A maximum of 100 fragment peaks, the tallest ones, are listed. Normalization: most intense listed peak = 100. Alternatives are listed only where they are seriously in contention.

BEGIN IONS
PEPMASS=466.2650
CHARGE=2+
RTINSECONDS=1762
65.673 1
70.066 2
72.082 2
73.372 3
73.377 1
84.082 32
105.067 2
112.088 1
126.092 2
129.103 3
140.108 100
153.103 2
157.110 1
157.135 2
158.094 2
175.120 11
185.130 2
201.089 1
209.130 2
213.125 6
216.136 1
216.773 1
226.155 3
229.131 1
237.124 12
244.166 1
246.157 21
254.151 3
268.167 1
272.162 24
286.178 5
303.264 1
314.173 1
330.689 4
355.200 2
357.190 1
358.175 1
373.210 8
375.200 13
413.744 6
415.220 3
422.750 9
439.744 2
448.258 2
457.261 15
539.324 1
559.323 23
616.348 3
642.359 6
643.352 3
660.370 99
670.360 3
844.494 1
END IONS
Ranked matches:
1. SK[Propionyl]TK[Propionyl]EAR	fairly confident, 90%
Elemental formula: C39H70N12O14
Theoretical neutral mass: 930.5134 Da
Precursor error: +2.1 ppm
Bond coverage: 6 of 6
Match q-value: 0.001
Protein match: Large ribosomal subunit protein eL19 (RPL19, P84098)
Residues: 164-170
Taxon: Homo sapiens
Observed mass: 930.515 Da
Order not fixed by the main ion series: none
Identified fragments: y5 at 660.37, b2 at 272.16, y4 at 559.32, y2 at 246.16, precursor-H2O²⁺ at 457.26, y3 at 375.20, y1 at 175.12, y6²⁺ at 422.75, b3 at 373.21, y5-H2O at 642.36, y6-H2O²⁺ at 413.74, int(K[Propionyl]T) at 286.18, y5²⁺ at 330.69, b2-H2O at 254.15, int(TK[Propionyl]E) at 415.22, y1-NH3 at 158.09, b3-H2O at 355.20, int(EA) at 201.09, int(K[Propionyl]T-H2O) at 268.17, int(K[Propionyl]E) at 314.17, y6 at 844.49, y2-NH3 at 229.13, y3-H2O at 357.19, a2 at 244.17, y3-NH3 at 358.18, b4-H2O at 539.32, immonium R-NH3 at 112.09, y1-H2O at 157.11

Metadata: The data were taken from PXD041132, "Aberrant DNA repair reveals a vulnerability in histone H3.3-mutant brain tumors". Sample species: Homo sapiens. The proteins underwent trypsin digestion. How were the spectra acquired? On Q Exactive HF, using HCD.